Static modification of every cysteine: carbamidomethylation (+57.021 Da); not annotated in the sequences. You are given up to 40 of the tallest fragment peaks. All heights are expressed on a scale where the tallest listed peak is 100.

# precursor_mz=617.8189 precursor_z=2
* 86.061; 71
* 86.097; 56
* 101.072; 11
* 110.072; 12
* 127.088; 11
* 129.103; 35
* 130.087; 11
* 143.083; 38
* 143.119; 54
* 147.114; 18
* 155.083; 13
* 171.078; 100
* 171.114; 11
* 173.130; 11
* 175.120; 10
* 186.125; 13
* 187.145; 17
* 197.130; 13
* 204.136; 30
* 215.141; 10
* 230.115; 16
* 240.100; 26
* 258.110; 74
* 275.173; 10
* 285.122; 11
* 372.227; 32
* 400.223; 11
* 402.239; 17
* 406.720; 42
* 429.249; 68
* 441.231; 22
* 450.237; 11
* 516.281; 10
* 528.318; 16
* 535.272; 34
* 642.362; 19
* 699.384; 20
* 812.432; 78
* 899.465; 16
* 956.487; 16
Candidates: {"ITVDSTTDGPTK": "90%"}
Mods: none | Formula: C51H87N13O22 | Error: +11.6 ppm | Share of listed intensity explained: 16% | Bonds covered: 3 of 11 | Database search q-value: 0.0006 | Source protein: Collagen type XII alpha 1 chain (Col12a1, A0A0G2KAJ7) | Taxon: Rattus norvegicus | Measured neutral mass: 1233.623 Da | Residues whose order the peaks leave open: I1-T2, V3-D8, G9-T11
Peaks accounted for: {"147.114": "y1", "402.239": "y4", "215.141": "b2", "129.103": "y1-H2O", "130.087": "y1-NH3", "197.130": "b2-H2O", "187.145": "a2", "86.097": "Imm-L/I"}

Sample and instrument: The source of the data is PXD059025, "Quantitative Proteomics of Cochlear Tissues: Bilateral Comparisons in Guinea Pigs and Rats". Organisms in this study: Rattus norvegicus and Cavia porcellus. The sample: run type: fraction series; material: cochlea (whole tissue); health: healthy; extract: SDS-PAGE in-gel trypsin digest; fraction: gel slice 2. The peptides come from proteins digested with trypsin. How were the spectra acquired? On Q Exactive, using HCD.